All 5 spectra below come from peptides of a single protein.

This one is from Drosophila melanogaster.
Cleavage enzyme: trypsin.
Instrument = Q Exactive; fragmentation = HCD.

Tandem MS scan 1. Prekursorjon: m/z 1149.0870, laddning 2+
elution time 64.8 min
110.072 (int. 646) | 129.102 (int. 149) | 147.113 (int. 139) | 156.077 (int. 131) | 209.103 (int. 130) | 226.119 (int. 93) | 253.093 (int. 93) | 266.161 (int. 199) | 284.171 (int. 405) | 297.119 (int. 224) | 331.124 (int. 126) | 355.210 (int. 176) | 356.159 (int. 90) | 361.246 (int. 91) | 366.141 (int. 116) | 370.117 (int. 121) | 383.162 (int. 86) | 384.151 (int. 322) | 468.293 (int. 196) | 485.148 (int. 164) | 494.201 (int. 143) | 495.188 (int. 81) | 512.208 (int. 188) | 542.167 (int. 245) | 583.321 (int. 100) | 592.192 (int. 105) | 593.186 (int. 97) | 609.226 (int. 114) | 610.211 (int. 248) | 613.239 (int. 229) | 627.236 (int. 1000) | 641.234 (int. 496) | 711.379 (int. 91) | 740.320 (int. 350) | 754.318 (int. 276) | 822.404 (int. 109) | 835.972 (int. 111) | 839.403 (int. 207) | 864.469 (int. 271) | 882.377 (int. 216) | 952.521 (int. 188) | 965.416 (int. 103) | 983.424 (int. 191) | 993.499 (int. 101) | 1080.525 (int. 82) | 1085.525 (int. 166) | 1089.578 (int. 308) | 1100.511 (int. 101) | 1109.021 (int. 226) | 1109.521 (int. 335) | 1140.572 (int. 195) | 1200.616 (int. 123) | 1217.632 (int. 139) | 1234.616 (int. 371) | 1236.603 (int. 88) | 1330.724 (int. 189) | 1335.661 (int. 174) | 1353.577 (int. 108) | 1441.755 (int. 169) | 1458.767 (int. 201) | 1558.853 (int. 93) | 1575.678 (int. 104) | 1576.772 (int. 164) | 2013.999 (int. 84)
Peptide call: (-17.03)-QANSQDLVQLQHLQQDLAHK
Match probability: 0.99
Labelled peaks: {"y1": 147.113, "y2": 284.171, "y3": 355.210, "y4": 468.293, "y5": 583.321, "y6": 711.379, "y8": 952.521, "y9": 1089.578, "y10": 1217.632, "y11": 1330.724, "y12": 1458.767, "y14 2+": 835.972, "b3": 297.119, "b4": 384.151, "b5": 512.208, "b6": 627.236, "b7": 740.320, "b10": 1080.525, "b18": 2013.999, "y1-H2O": 129.102, "y2-H2O": 266.161, "y7-NH3": 822.404, "y10-NH3": 1200.616, "y12-NH3": 1441.755, "b4-H2O": 366.141, "b5-H2O": 494.201, "b5-NH3": 495.188, "b6-H2O": 609.226, "b6-NH3": 610.211, "a4": 356.159, "p-NH3 2+": 1140.572, "int. AH": 209.103, "int. SQD": 331.124, "imm. H": 110.072}

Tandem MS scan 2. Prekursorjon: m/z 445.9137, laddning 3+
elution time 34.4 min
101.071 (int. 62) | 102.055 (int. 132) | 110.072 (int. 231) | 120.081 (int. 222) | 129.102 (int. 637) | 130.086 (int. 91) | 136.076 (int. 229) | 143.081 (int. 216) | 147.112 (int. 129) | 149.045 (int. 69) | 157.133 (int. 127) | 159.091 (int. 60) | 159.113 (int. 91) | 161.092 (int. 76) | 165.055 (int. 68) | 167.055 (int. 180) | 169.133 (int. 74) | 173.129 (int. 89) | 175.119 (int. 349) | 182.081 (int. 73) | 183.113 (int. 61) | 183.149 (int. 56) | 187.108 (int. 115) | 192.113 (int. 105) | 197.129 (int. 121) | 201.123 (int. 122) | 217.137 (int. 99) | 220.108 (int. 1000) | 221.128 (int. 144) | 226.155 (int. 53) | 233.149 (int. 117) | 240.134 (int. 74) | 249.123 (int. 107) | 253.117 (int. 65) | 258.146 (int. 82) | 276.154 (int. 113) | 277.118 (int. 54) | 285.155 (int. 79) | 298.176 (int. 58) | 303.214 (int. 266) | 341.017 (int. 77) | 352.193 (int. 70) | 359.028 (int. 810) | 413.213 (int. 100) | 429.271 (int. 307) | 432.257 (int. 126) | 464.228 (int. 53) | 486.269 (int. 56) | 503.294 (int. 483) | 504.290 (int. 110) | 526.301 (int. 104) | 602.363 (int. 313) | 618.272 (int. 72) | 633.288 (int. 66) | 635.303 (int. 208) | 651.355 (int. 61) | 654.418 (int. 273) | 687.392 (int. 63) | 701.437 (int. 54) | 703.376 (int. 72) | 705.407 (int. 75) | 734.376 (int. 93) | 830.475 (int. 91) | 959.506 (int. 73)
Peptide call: KTFEEVVAEKR
Match probability: 0.99
Labelled peaks: {"y1": 175.119, "y2": 303.214, "y3": 432.257, "y4": 503.294, "y5": 602.363, "y6": 701.437, "y7": 830.475, "y8": 959.506, "b5": 635.303, "b6": 734.376, "y4-NH3": 486.269, "b5-NH3": 618.272, "imm. E": 102.055, "imm. F": 120.081}

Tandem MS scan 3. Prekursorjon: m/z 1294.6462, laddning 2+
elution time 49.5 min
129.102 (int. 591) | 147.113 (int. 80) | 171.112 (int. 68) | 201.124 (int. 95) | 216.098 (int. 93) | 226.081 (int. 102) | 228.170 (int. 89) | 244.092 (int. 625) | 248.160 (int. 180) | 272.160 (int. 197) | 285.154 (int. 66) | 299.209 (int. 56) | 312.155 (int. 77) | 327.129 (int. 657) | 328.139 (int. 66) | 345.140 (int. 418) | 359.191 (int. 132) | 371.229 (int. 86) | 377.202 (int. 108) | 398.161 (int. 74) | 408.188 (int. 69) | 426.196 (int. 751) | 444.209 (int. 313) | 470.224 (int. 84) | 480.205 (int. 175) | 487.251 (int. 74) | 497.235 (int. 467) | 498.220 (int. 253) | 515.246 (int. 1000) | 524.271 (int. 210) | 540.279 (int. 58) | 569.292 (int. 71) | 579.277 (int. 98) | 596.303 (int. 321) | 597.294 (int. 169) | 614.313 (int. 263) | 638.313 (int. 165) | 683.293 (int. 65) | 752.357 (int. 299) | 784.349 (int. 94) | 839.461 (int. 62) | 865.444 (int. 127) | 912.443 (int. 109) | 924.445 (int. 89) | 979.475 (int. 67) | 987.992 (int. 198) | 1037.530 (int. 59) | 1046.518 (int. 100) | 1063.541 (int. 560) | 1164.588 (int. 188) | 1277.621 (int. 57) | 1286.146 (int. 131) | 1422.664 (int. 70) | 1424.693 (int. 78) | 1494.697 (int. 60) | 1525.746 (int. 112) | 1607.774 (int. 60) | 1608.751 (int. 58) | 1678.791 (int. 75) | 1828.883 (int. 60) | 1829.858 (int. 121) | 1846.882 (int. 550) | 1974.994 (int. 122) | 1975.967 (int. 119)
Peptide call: NETVAVKPAANAEETPTLNNFETK
Match probability: 0.99
Labelled peaks: {"y1": 147.113, "y2": 248.160, "y3": 377.202, "y4": 524.271, "y5": 638.313, "y6": 752.357, "y7": 865.444, "y9": 1063.541, "y10": 1164.588, "y12": 1422.664, "y15": 1678.791, "y17": 1846.882, "y18 2+": 987.992, "y19 2+": 1037.530, "b2": 244.092, "b3": 345.140, "b4": 444.209, "b5": 515.246, "b6": 614.313, "b8": 839.461, "b14": 1424.693, "b15": 1525.746, "y1-H2O": 129.102, "y3-H2O": 359.191, "y9-NH3": 1046.518, "y17-H2O": 1828.883, "y17-NH3": 1829.858, "y18-NH3 2+": 979.475, "b2-H2O": 226.081, "b3-H2O": 327.129, "b4-H2O": 426.196, "b5-H2O": 497.235, "b5-NH3": 498.220, "b6-H2O": 596.303, "a2": 216.098, "a5": 487.251, "int. VA": 171.112, "int. TV": 201.124, "int. VK": 228.170, "int. TVA": 272.160, "int. AVK": 299.209, "int. TVAV": 371.229, "int. PTLNN": 540.279}

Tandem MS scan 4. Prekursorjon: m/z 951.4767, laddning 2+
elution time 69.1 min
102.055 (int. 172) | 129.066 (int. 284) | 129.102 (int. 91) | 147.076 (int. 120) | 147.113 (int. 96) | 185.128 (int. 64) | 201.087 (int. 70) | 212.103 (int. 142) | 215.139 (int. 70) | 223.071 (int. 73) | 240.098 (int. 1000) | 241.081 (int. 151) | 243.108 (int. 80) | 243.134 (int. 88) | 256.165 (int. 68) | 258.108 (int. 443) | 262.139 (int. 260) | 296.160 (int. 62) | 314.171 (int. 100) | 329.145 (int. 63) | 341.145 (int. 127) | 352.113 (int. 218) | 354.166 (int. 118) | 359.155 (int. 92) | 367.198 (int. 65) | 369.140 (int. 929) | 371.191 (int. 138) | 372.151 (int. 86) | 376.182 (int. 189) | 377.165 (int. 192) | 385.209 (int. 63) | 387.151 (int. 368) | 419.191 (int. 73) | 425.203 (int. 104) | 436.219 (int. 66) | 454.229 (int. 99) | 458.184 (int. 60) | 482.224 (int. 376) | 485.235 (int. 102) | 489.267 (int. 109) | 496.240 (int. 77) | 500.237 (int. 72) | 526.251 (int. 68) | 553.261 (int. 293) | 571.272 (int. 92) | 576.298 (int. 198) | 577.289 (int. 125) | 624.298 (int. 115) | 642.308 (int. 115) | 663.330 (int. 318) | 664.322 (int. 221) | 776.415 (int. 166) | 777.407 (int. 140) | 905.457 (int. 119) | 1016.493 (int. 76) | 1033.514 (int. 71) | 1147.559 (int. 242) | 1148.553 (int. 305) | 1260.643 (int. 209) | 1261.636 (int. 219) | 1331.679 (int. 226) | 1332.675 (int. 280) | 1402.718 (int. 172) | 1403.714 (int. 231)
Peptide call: EQELAALNQELSSLNDK
Match probability: 0.99
Labelled peaks: {"y1": 147.113, "y2": 262.139, "y3": 376.182, "y4": 489.267, "y5": 576.298, "y6": 663.330, "y7": 776.415, "y8": 905.457, "y9": 1033.514, "y10": 1147.559, "y11": 1260.643, "y12": 1331.679, "y13": 1402.718, "b2": 258.108, "b3": 387.151, "b4": 500.237, "b5": 571.272, "b6": 642.308, "y1-H2O": 129.102, "y9-NH3": 1016.493, "b2-H2O": 240.098, "b2-NH3": 241.081, "b3-H2O": 369.140, "b4-H2O": 482.224, "b5-H2O": 553.261, "b6-H2O": 624.298, "a1": 102.055, "a3": 359.155, "int. LA": 185.128, "int. EL-CO": 215.139, "int. NQ": 243.108, "int. EL": 243.134, "int. LAA": 256.165, "int. ELA-H2O": 296.160, "int. ELA": 314.171, "int. QEL": 371.191, "int. NQE": 372.151, "int. ELAA": 385.209, "int. LNQE": 485.235, "y10 isotope": 1148.553, "y11 isotope": 1261.636, "y12 isotope": 1332.675, "y13 isotope": 1403.714}

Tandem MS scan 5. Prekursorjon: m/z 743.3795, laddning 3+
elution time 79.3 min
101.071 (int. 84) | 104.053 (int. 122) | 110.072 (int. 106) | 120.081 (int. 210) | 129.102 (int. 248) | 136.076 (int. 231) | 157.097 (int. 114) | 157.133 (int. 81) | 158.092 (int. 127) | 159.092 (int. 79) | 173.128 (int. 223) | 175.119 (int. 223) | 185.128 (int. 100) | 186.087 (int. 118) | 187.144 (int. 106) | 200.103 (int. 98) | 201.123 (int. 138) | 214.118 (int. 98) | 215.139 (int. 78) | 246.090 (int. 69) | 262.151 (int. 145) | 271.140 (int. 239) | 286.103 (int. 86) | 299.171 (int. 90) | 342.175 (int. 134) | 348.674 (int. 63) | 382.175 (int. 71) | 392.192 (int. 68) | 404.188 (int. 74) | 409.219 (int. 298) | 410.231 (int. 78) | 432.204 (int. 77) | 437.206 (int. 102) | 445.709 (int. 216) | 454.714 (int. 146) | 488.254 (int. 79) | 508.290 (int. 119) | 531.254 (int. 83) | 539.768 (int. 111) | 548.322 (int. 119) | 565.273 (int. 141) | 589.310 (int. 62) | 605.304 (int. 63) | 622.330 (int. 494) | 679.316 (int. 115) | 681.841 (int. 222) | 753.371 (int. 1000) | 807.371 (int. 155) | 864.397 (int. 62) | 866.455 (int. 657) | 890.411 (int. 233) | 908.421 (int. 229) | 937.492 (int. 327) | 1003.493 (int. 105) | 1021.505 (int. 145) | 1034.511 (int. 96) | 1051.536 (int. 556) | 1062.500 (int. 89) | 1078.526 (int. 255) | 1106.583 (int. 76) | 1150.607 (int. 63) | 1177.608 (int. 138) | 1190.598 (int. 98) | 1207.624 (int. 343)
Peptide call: LADHQNQTIGVNALMNVFSR
Match probability: 0.99
Labelled peaks: {"y1": 175.119, "y2": 262.151, "y3": 409.219, "y4": 508.290, "y5": 622.330, "y6": 753.371, "y7": 866.455, "y8": 937.492, "y9": 1051.536, "y10": 1150.607, "y11": 1207.624, "b2": 185.128, "b5": 565.273, "b6": 679.316, "b7": 807.371, "b7 2+": 404.188, "b8": 908.421, "b8 2+": 454.714, "b9": 1021.505, "b10": 1078.526, "b10 2+": 539.768, "b13 2+": 681.841, "y1-NH3": 158.092, "y3-NH3": 392.192, "y5-NH3": 605.304, "y9-NH3": 1034.511, "y11-NH3": 1190.598, "b8-H2O": 890.411, "b8-H2O 2+": 445.709, "b9-H2O": 1003.493, "b10-NH3 2+": 531.254, "a2": 157.133, "int. GV-CO": 129.102, "int. GV": 157.097, "int. NA": 186.087, "int. TI-CO": 187.144, "int. VN": 214.118, "int. TI": 215.139, "int. MN": 246.090, "int. GVN": 271.140, "int. NAL": 299.171, "int. GVNA": 342.175, "imm. Q": 101.071, "imm. M": 104.053, "imm. H": 110.072, "imm. F": 120.081}

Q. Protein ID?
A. Aluminum tubes, isoform G (alt, Q960Y8).

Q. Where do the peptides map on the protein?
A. KTFEEVVAEKR (30-40), NETVAVKPAANAEETPTLNNFETK (165-188), LADHQNQTIGVNALMNVFSR (293-312), EQELAALNQELSSLNDK (403-419), QANSQDLVQLQHLQQDLAHK (435-454).

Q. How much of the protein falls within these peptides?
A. In residues: 92 of 874, or 11%.